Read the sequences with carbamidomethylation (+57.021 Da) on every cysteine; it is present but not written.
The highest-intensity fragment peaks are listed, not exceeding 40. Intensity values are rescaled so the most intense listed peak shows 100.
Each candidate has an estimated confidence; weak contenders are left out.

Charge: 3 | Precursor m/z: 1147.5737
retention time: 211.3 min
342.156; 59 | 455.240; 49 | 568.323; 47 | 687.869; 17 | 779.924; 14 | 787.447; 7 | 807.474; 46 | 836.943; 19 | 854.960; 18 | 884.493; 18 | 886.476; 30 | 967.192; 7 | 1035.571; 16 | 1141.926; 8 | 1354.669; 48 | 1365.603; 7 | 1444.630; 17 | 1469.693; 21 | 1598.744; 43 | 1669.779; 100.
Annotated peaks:
mz,ion
807.47,y7
1035.57,y9 +NN
1354.67,y12 +GFD
1469.69,y13 +D
1598.74,y14 +E
1669.78,y15 +A
342.16,b3 +GFH
455.24,b4 +L
568.32,b5 +L
884.49,b8 +TSK
687.87,b12++
779.92,b14++ +IA
836.94,b15++ +N
886.48,b16++ +V
1141.93,p-NH3+++
Call: GFHLLTSKPVMYIANVAEDGFDNNPHLDVVK (prob. 90%)
Mods: none; Chemical formula: C156H238N40O46S; Theoretical neutral mass: 3439.7235 Da; Explained intensity: 90%; Bonds covered: 13 of 30; Protein: Ribosome-binding ATPase YchF (ychF, Q88PX9); Location: 195-225; Protein's organism: Pseudomonas putida; Residues whose order the peaks leave open: G1-H3, T6-K8, P9-Y12, I13-A14, G20-D22, P25-K31

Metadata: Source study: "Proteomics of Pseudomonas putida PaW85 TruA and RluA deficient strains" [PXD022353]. The sample is from Pseudomonas putida KT2440. Experimental condition: strain: PaW85 (KT2440 isogenic); material: whole cells; genotype: wild type; medium: M9 glucose + casamino acids; time: mid-log phase. Proteins were subjected to digestion with trypsin. Note that the instrument was LTQ Orbitrap XL.